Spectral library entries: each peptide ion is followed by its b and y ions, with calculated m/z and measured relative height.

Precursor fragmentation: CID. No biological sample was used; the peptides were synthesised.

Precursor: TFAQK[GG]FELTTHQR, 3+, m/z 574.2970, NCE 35
220.622 160 y3^2
249.123 70 b2
303.178 30 y2
320.160 20 b3
321.670 10 y5^2
378.212 30 y6^2
440.236 40 y3
442.733 20 y7^2
448.219 10 b4
516.267 60 y8^2
540.280 50 b8^2
541.284 70 y4
637.336 60 y9^2
642.332 70 y5
690.357 20 b5
701.365 50 y10^2
709.857 20 b11^2
736.884 999 y11^2
755.416 40 y6
810.418 30 y12^2
884.458 20 y7
966.468 20 b7
1031.527 10 y8

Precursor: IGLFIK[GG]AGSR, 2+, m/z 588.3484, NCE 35
171.113 20 b2
175.119 30 y1
262.151 130 y2
284.197 160 b3
316.677 30 y5^2
319.172 300 y3
373.219 120 y6^2
390.210 649 y4
429.266 20 b7^2
431.265 380 b4
446.754 330 y7^2
457.777 70 b8^2
501.293 30 b9^2
503.296 639 y8^2
531.806 659 y9^2
544.349 370 b5
632.347 999 y5
745.432 689 y6
786.487 330 b6
857.524 270 b7
892.500 539 y7
914.546 120 b8
1001.578 70 b9
1005.584 40 y8
1062.605 70 y9

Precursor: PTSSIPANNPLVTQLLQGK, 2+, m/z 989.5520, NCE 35
373.172 30 b4
445.277 20 y4
486.256 80 b5
558.361 20 y5
686.420 20 y6
746.928 180 y14^2
768.389 10 b8
787.467 170 y7
803.470 30 y15^2
846.986 30 y16^2
882.432 30 b9
886.536 40 y8
890.502 20 y17^2
1096.672 190 y10
1191.637 50 b12
1210.715 80 y11
1324.758 40 y12
1395.795 20 y13
1492.848 999 y14
1646.911 10 b16

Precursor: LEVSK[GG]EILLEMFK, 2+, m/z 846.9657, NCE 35
243.134 60 b2
294.181 90 y2
342.202 50 b3
425.222 240 y3
429.234 60 b4
513.795 20 b8^2
554.264 460 y4
570.337 20 b9^2
632.852 80 y9^2
634.858 30 b10^2
667.348 500 y5
671.372 190 b5
676.368 360 y10^2
700.379 20 b11^2
725.902 999 y11^2
773.913 10 b12^2
780.432 500 y6
790.424 310 y12^2
800.415 120 b6
893.516 300 y7
913.499 250 b7
1022.559 529 y8
1026.583 300 b8
1139.667 320 b9
1264.697 150 y9
1268.710 210 b10
1351.729 310 y10
1399.750 110 b11
1450.797 110 y11
1546.819 80 b12

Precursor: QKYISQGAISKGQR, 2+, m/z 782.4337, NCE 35
360.199 130 y3
403.214 43 b7^2
420.224 87 b3
488.294 174 y4
516.283 130 y10^2
533.308 87 b4
538.790 999 b10^2
572.825 43 y11^2
575.326 348 y5
602.838 87 b11^2
631.349 521 b12^2
654.357 261 y12^2
688.410 174 y6
718.404 174 y13^2
748.399 43 b6
759.447 130 y7
816.469 391 y8
944.527 261 y9
989.541 87 b9
1031.559 652 y10
1076.573 87 b10
1144.643 261 y11
1204.668 43 b11
1307.707 304 y12

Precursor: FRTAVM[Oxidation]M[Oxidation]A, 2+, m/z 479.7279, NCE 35
237.090 287 y2
238.634 23 b4^2
288.169 23 b5^2
304.177 161 b2
361.686 103 b6^2
384.126 505 y3
405.224 46 b3
406.194 11 y7^2
435.204 999 b7^2
554.231 23 y5
575.330 551 b5
655.279 207 y6
722.365 471 b6

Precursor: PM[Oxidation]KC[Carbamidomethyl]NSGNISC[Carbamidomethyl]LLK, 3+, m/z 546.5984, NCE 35
245.095 60 b2
260.197 50 y2
310.675 50 y5^2
324.136 30 b5^2
367.652 60 b6^2
373.190 90 b3
396.162 60 b7^2
424.239 40 y7^2
452.750 30 y8^2
453.184 170 b8^2
496.266 180 y9^2
509.726 190 b9^2
533.221 150 b4
553.287 30 y10^2
620.344 999 y5
633.302 90 y11^2
647.264 60 b5
689.799 100 b12^2
697.350 260 y12^2
733.428 400 y6
734.296 180 b6
746.341 90 b13^2
770.868 250 y13^2
791.317 50 b7
847.471 180 y7
904.492 130 y8
905.360 110 b8
991.524 30 y9
1018.444 10 b9
1105.476 10 b10

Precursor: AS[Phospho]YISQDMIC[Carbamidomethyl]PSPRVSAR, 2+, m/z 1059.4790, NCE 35
333.188 20 y3
432.257 40 y4
515.190 30 b4
571.809 30 y10^2
588.358 10 y5
602.222 20 b5
637.329 999 y11^2
685.410 150 y6
694.842 80 y12^2
730.281 40 b6
758.872 60 y13^2
772.442 20 y7
802.388 619 y14^2
843.854 10 b14^2
845.308 60 b7
858.930 220 y15^2
869.495 310 y8
893.389 30 b15^2
940.461 669 y16^2
972.423 40 b17^2
976.348 20 b8
1023.960 60 y17^2
1029.526 350 y9
1142.610 60 y10
1249.463 10 b10
1273.650 490 y11
1388.677 20 y12
1433.548 10 b12
1785.770 40 b15
1943.839 20 b17

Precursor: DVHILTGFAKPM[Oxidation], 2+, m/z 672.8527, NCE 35
215.103 10 b2
263.106 330 y2
352.162 529 b3
391.201 190 y3
462.238 150 y4
465.246 609 b4
477.756 30 b9^2
541.803 170 b10^2
565.805 669 y10^2
578.330 460 b5
590.330 80 b11^2
609.307 330 y5
615.339 280 y11^2
666.328 270 y6
679.377 120 b6
736.399 100 b7
767.376 739 y7
880.460 999 y8
883.467 180 b8
954.504 310 b9
993.544 320 y9
1082.599 420 b10
1130.603 10 y10

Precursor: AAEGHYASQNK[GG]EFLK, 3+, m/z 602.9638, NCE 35
233.606 20 b5^2
260.197 60 y2
272.124 20 b3
329.146 20 b4
350.656 20 b7^2
389.727 90 y5^2
394.172 60 b8^2
407.265 150 y3
446.748 170 y6^2
458.201 90 b9^2
466.204 70 b5
510.777 90 y7^2
515.223 70 b10^2
536.308 480 y4
554.293 210 y8^2
589.812 20 y9^2
629.268 110 b6
636.292 150 b11^2
671.344 110 y10^2
700.305 320 b7
739.873 250 y11^2
768.384 410 y12^2
774.347 130 b13^2
778.446 200 y5
787.337 160 b8
830.889 649 b14^2
832.905 999 y13^2
868.424 180 y14^2
892.489 260 y6
915.396 170 b9
1020.547 20 y7
1029.438 60 b10
1107.579 40 y8
1178.616 20 y9
1341.680 10 y10